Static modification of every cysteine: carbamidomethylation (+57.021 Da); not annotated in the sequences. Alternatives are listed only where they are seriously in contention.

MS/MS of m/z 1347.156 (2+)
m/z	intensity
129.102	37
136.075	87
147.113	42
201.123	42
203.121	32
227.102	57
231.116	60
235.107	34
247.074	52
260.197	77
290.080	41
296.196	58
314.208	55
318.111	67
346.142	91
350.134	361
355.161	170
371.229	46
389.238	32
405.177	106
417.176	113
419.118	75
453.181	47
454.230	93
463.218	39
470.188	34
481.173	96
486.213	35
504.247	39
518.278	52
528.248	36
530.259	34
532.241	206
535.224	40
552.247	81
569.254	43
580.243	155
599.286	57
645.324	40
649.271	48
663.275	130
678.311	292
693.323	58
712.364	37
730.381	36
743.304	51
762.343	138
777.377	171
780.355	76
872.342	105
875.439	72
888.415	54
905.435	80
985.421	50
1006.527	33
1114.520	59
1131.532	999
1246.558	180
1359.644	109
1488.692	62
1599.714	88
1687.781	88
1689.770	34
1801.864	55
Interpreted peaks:
* 147.11 = y1
* 260.20 = y2
* 389.24 = y3
* 518.28 = y4
* 678.31 = y5
* 777.38 = y6
* 905.44 = y7
* 1131.53 = y9
* 1246.56 = y10
* 1359.64 = y11
* 1488.69 = y12
* 1687.78 = y14
* 235.11 = b2
* 350.13 = b3
* 481.17 = b4
* 580.24 = b5
* 693.32 = b6
* 780.36 = b7
* 1006.53 = b9
* 129.10 = y1-18
* 371.23 = y3-18
* 888.42 = y7-17
* 1599.71 = y13-17
* 762.34 = b7-18
* 875.44 = b8-18
* 453.18 = a4
* 552.25 = a5
* 201.12 = internal IS
* 203.12 = internal MV-28
* 227.10 = internal PE
* 231.12 = internal MV
* 247.07 = internal DM
* 290.08 = internal CE
* 296.20 = internal ISL-18
* 314.21 = internal ISL
* 318.11 = internal ADM
* 346.14 = internal DMV
* 355.16 = internal PEQ
* 417.18 = internal ADMV
* 454.23 = internal PEQV
* 470.19 = internal DPEQ
* 743.30 = internal PEQVCE
* 136.08 = immonium Y
Best match: YADMVISLLAQELDPEQVCEELK
How sure: 99%
Modifications: only the fixed ones; Molecular formula: C117H189N27O41S2; Theoretical neutral mass: 2692.2976 Da; Matched intensity: 78%

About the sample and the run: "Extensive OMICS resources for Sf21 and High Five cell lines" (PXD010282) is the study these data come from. Species in the dataset: Spodoptera frugiperda and Trichoplusia ni. Protein cleavage by trypsin. Where isotope peaks gave a fragment's charge, it was converted to its singly charged m/z.